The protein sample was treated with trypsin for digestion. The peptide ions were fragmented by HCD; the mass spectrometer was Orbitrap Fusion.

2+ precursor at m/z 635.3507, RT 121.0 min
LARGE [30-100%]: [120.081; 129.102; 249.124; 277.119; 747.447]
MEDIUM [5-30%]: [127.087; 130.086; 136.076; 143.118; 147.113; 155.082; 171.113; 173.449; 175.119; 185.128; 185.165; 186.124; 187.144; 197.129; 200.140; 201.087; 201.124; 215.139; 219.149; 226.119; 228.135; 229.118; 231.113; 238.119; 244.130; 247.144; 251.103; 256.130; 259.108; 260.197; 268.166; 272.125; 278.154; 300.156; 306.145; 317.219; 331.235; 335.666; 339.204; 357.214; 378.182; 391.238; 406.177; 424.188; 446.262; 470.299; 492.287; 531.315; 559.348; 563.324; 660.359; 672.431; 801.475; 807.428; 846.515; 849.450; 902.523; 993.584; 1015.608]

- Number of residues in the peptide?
  It contains 11 residues.

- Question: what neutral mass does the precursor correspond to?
  The value is 1268.687 Da, the product of (m/z − 1.00728) and 2.

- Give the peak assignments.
  120.081 = Imm-F | 249.124 = a2 | 277.119 = b2 | 747.447 = y7 | 129.102 = y1-H2O | 147.113 = y1 | 219.149 = internal FV-CO | 406.177 = b3-H2O | 357.214 = internal IAAT | 278.154 = y2 | 846.515 = y8 | 130.086 = y1-NH3 | 492.287 = y4 | 563.324 = y5 | 259.108 = b2-H2O | 391.238 = y3 | 247.144 = internal FV | 244.130 = internal AAT | 424.188 = b3 | 993.584 = y9 | 215.139 = internal TL | 226.119 = internal AAT-H2O | 197.129 = internal TL-H2O | 185.128 = internal IA | 187.144 = internal TL-CO

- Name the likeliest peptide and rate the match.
  - EFFVIAATLMK (confidence 0.99)

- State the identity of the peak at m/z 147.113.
  At m/z 147.113 the ion is y1, which denotes the last residue (K), charge 1+.